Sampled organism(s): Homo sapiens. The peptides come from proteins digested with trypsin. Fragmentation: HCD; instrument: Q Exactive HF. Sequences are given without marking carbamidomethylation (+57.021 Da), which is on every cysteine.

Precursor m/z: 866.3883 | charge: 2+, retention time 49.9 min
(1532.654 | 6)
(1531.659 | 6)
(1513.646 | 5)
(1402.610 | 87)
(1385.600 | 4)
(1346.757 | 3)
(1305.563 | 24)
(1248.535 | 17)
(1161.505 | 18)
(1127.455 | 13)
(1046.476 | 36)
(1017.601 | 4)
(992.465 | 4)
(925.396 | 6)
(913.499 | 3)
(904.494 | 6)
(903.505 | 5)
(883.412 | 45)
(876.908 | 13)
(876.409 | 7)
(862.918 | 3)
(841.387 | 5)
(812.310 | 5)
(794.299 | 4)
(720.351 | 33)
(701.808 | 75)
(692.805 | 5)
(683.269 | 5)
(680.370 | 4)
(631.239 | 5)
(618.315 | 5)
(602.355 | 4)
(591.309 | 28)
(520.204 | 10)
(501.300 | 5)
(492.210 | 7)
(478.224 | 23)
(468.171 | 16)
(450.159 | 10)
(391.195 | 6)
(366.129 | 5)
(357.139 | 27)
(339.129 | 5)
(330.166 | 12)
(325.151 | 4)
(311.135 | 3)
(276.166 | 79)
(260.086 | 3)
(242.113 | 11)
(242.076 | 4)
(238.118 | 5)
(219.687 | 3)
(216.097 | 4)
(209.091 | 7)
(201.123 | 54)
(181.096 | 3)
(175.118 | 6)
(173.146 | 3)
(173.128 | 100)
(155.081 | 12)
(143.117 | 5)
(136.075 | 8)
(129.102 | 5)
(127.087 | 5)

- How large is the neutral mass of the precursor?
  Neutral mass: 1730.762 Da; formula: (m/z − 1.00728) × 2.

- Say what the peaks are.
  - internal PG-CO, 127.087
- imm Y, 136.075
- internal PG, 155.081
- a2, 173.128
- y1, 175.118
- b2, 201.123
- internal GSD-H2O, 242.076
- internal PGS, 242.113
- internal GSD, 260.086
- y2, 276.166
- b3, 330.166
- internal PGSD, 357.139
- internal SDY, 366.129
- y3, 391.195
- y4, 478.224
- internal PGSDY, 520.204
- y5, 591.309
- internal PGSDYY, 683.269
- y12-H2O^2, 692.805
- y12^2, 701.808
- y6, 720.351
- y7, 883.412
- y8, 1046.476
- y9, 1161.505
- y10, 1248.535
- y11, 1305.563
- y12, 1402.610
- y13-H2O, 1513.646
- y13, 1531.659
- y13 M+1, 1532.654

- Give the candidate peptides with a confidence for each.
  - SIEPGSDYYELSDTR: 99%

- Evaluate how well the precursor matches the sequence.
  With a calculated m/z of 866.3890, the error comes to -0.9 ppm.

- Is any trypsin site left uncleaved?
  No, none.

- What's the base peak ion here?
  What appears at m/z 173.128 is a2, namely the first 2 residues (SI), charge 1+, minus CO.

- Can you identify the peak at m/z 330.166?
  m/z: 330.166 | Ion: b3 | Description: the first 3 residues (SIE), charge 1+